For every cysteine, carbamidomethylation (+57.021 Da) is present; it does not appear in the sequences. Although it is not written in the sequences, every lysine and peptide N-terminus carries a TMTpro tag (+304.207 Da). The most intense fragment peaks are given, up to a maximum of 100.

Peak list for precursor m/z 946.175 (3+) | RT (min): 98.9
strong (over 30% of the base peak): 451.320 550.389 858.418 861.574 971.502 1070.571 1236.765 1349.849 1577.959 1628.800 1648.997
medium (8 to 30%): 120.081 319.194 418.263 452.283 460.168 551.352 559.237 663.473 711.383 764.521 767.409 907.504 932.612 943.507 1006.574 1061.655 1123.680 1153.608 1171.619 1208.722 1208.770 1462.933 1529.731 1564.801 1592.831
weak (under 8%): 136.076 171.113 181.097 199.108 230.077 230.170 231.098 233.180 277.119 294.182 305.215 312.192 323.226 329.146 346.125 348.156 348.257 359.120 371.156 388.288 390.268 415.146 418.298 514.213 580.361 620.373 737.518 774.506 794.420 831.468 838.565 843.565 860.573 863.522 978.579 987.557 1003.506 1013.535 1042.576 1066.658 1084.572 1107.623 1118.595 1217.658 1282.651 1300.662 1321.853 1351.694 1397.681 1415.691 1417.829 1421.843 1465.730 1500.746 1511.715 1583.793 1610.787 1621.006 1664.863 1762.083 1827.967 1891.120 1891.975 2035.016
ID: FVCM[Oxidation]LVTEDNVFEAPTLVK
Confidence: 99%
Other possibilities: -
Mods: oxidation on M4; Chemical formula: C116[13C]14H208N24[15N]4O37S2; Matched intensity: 62%; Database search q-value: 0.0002; Protein match: CD166 antigen (Alcam, O35112); Protein positions: 111-129; Organism: Rattus norvegicus; Measured neutral mass: 2835.503 Da; Order not fixed by the main ion series: none
Fragment ions: 120.081 [imm(F)] | 171.113 [int(PT-CO)] | 181.097 [int(PT-H2O)] | 199.108 [int(PT)] | 230.077 [int(DN)] | 231.098 [int(TE)] | 277.119 [int(FE)] | 294.182 [int(PTL-H2O)] | 305.215 [tag ion] | 312.192 [int(PTL)] | 329.146 [int(DNV)] | 346.125 [int(TED)] | 348.156 [int(FEA)] | 359.120 [int(EDN)] | 451.320 [y1] | 452.283 [b1] | 460.168 [int(TEDN)] | 550.389 [y2] | 551.352 [b2] | 663.473 [y3] | 711.383 [b3] | 764.521 [y4] | 794.420 [b4-CH4SO] | 843.565 [y5-H2O] | 858.418 [b4] | 861.574 [y5] | 907.504 [b5-CH4SO] | 932.612 [y6] | 943.507 [a5] | 971.502 [b5] | 1006.574 [b6-CH4SO] | 1042.576 [a6] | 1061.655 [y7] | 1070.571 [b6] | 1107.623 [b7-CH4SO] | 1153.608 [b7-H2O] | 1171.619 [b7] | 1208.722 [y8] | 1282.651 [b8-H2O] | 1300.662 [b8] | 1351.694 [b9-CH4SO] | 1397.681 [b9-H2O] | 1415.691 [b9] | 1421.843 [y10] | 1465.730 [b10-CH4SO] | 1511.715 [b10-H2O] | 1529.731 [b10] | 1564.801 [b11-CH4SO] | 1610.787 [b11-H2O] | 1628.800 [b11]

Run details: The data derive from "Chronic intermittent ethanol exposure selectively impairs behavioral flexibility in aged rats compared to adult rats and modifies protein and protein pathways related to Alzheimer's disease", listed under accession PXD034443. In terms of species, the sample is from Rattus norvegicus. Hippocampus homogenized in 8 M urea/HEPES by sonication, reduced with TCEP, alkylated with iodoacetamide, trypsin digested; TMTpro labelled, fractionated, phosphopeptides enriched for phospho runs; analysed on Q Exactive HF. enzyme=trypsin. What were the spectra measured on? Q Exactive HF.